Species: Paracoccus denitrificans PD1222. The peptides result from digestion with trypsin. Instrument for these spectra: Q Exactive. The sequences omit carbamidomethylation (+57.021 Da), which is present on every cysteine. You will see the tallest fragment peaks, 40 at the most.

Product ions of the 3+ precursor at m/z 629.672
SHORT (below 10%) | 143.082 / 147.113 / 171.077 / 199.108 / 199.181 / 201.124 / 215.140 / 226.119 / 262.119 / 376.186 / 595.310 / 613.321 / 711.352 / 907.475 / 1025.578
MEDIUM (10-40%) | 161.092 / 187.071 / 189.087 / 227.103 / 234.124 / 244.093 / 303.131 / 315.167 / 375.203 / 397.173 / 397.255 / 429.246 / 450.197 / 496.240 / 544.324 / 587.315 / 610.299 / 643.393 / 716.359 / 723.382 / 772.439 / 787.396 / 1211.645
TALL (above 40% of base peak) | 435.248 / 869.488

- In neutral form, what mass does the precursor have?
  It is 1885.994 Da, since (m/z − 1.00728) × 3 gives that value.

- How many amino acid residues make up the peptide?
  Peptide length = 17 residues.

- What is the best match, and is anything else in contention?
  STNFLLGEGVPEVFHLK - 99%

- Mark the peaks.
  147.113 y1 | 161.092 a2 | 171.077 b2-H2O | 187.071 internal-GE | 189.087 b2 | 199.108 internal-PE-CO | 227.103 internal-PE | 234.124 internal-NF-CO | 244.093 internal-GEG | 262.119 internal-NF | 303.131 b3 | 375.203 internal-NFL | 376.186 internal-EVF | 397.255 y3 | 435.248 y7^2+ | 450.197 b4 | 544.324 y4 | 610.299 internal-PEVFH | 643.393 y5 | 716.359 b7-NH3 | 723.382 internal-PEVFHL | 772.439 y6 | 869.488 y7 | 1025.578 y9 | 1211.645 y11
Likely co-fragmented peptide: ELGDVVLFDIAEGTPQGK, charge 3, m/z 629.99; its peaks: 429.246 y4 | 587.315 y6 | 613.321 b6 | 787.396 y8